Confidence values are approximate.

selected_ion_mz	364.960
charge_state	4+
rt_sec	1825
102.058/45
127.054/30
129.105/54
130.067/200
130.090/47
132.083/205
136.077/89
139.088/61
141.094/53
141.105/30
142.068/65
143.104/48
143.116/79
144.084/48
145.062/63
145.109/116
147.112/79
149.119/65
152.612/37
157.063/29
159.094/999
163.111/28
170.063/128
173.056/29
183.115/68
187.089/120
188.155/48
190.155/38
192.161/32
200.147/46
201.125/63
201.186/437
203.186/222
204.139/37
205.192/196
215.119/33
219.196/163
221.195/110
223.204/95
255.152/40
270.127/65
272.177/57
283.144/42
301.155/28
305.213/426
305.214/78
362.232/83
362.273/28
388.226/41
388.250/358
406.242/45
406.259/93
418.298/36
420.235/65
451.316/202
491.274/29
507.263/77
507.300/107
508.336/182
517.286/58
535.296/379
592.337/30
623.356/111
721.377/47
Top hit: [iTRAQ8plex]-TEWLDGK[iTRAQ8plex]
Assignment confidence: 99%
Calculated monoisotopic mass: 1455.8183 Da | Share of listed intensity explained: 37% | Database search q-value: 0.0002 | Residues whose order the peaks leave open: none
Annotated peaks:
159.094	immonium W
305.213	cleaved tag
535.296	b2
451.316	y1
508.336	y2
623.356	y3
507.300	a2
406.259	b1
517.286	b2-H2O
721.377	b3

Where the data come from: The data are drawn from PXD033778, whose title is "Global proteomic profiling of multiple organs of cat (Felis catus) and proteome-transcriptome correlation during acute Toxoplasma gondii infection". Biological source: Felis catus. Recorded for this sample: time: 7 days post-infection. Cleavage enzyme: trypsin. Tandem mass spectra were obtained on TripleTOF 5600.